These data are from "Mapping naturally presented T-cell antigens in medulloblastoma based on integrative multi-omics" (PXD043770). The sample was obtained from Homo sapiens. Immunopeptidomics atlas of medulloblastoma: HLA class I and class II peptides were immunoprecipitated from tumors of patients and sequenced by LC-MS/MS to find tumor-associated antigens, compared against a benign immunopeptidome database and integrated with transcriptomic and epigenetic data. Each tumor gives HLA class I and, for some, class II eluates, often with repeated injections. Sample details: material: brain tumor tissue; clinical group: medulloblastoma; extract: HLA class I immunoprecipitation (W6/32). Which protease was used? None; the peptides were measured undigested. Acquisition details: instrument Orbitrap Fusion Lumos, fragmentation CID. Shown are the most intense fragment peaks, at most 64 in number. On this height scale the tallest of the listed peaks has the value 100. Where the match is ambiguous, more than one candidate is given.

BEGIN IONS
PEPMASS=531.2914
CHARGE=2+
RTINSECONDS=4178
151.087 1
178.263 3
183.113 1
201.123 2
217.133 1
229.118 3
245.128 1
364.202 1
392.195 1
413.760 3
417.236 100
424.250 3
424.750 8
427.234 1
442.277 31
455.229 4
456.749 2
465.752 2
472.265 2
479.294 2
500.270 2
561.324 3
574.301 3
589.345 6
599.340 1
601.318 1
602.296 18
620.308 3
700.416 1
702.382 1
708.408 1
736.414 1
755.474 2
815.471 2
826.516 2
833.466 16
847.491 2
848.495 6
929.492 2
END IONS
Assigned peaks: y4 at 442.277 | y5 +F at 589.345 | y6 +F at 736.414 | y7 +P at 833.466 | y7++ at 417.236 | b2 +EV at 229.118 | b5 +PFF at 620.308 | b4-H2O at 455.229 | b5-H2O at 602.296 | a2 at 201.123 | int. PF-CO at 217.133 | int. PF at 245.128 | int. PFF at 392.195 | int. FPAR at 472.265
Interpretation: EVPFFPARV
Confidence: secure
Formula: C52H76N12O12
Precursor mass error: -2.2 ppm
Share of listed intensity explained: 77%
Backbone bonds with an ion: 4 of 8
From protein: Iron-responsive element-binding protein 2 (IREB2, P48200)
Protein positions: 77-85
Precursor neutral mass: 1060.568 Da
Order not shown by the fragments: E1-V2, P6-V9